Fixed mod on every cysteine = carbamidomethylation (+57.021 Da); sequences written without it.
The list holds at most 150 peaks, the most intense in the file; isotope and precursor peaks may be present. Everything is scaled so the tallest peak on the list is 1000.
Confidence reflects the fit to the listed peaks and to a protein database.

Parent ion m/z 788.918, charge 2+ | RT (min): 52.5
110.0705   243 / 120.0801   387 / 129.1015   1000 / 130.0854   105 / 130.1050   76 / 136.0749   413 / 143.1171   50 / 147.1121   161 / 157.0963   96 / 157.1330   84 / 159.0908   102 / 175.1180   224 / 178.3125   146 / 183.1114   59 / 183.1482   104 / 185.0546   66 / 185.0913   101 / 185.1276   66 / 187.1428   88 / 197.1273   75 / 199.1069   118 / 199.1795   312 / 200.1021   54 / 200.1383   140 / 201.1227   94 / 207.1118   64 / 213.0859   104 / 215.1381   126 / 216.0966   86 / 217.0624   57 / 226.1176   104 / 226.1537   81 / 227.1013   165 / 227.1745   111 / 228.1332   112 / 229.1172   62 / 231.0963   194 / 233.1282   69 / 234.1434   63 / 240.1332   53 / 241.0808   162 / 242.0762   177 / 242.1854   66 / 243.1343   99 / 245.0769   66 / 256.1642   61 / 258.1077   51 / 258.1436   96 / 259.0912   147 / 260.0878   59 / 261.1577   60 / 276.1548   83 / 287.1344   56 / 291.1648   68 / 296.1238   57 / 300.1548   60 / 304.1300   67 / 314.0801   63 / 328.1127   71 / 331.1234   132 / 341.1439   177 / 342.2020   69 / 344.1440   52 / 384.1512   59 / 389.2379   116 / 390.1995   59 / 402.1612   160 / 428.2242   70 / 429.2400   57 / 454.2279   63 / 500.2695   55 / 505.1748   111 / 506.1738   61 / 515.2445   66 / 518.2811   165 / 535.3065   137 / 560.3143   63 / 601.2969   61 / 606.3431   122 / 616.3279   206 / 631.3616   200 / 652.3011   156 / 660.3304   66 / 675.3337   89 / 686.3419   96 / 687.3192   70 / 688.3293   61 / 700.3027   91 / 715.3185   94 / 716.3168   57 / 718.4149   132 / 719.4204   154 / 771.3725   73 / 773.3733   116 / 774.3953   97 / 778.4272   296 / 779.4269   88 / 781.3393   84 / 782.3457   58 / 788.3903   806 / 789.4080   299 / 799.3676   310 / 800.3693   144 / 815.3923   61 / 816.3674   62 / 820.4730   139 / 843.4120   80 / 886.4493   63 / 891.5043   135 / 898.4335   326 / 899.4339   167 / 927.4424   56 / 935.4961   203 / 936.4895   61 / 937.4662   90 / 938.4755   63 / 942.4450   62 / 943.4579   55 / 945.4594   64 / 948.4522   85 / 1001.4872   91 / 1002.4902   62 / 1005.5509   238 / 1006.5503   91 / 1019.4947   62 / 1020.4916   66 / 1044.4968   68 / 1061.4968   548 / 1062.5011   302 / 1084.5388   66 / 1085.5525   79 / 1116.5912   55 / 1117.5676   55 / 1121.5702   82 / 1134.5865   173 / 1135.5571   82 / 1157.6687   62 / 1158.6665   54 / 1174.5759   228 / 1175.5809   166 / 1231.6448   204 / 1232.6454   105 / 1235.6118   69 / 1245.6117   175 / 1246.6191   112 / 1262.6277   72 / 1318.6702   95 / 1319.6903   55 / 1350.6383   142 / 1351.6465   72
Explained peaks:
y1	147.1121
y2	234.1434
y5	535.3065
y6	606.3431
y7	719.4204
y8	820.4730
y9	935.4961
y10	1121.5702
y11	1235.6118
y12	1350.6383
b2	227.1745
b3	342.2020
y1-H2O	129.1015
y1-NH3	130.0854
y5-NH3	518.2811
a2	199.1795
W immonium	159.0908
y1-H2O isotope	130.1050
y12 isotope	1351.6465
Plausible peptides:
#1 LLDNWDTLASTLSK (good, 90%)
Formula: C70H113N17O24 | Calculated monoisotopic mass: 1575.8144 Da | Bond coverage: 10 of 13 | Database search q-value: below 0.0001 | Protein: Apolipoprotein A-I (APOA1, P15497) | Residues: 69-82 | Species: Bos taurus
Likely also present: IKVDEFVTHNLSFDEINKAFELMHSGK (4+), giving b2 242.1854, y3 291.1648, y4 428.2242, y8 948.4522, y9 1019.4947

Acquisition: The sample comes from Homo sapiens. Recorded for this sample: strain: HEK293T; material: cells; genotype: overexpression of Flag-tagged Amuc_2172; treatment: bait: Flag-Amuc_2172; extract: anti-Flag immunoprecipitation. Cleavage enzyme: trypsin. Instrument used: Orbitrap Fusion Lumos. Fragmentation used: HCD.